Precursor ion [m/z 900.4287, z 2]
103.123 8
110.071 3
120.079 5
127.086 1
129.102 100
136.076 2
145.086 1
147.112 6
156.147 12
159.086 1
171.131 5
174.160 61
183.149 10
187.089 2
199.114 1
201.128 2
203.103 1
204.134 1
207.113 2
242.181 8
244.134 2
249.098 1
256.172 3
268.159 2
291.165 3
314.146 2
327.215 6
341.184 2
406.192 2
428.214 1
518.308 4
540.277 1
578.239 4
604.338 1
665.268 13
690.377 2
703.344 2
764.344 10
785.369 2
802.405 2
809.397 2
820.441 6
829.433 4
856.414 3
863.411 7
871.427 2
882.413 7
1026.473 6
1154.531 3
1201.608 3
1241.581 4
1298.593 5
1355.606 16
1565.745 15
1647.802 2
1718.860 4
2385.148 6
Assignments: y(1)+ +K at 147.112, y(2)+ +G at 204.134, y(3)+ +S at 291.165, y(4)+ +D at 406.192, y(6)+ +GD at 578.239, y(7)+ +S at 665.268, y(8)+ +V at 764.344, y(9)+ +V at 863.411, y(10)+ +Y at 1026.473, y(11)+ +Q at 1154.531, y(12)+ +S at 1241.581, y(13)+ +G at 1298.593, y(14)+ +G at 1355.606, y(16)+ +PI at 1565.745, y(1)-H2O+ at 129.102, b(3)-H2O+ at 314.146, a(2)+ at 207.113, internal PIGGSQ at 540.277, imm. F at 120.079, imm. Y at 136.076
Interpretation: FSPIGGSQYVVSGDDSGK
Probability: 0.99
Modifications: none
Calculated mass: 1798.8374 Da
Precursor error: +3.0 ppm
Matched intensity: 53%
Backbone bonds with an ion: 14 of 17
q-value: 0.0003
Precursor neutral mass: 1798.843 Da
Order not fixed by the main ion series: F1-S2, P3-I4, G13-D14

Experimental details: The enzyme used for digestion was trypsin.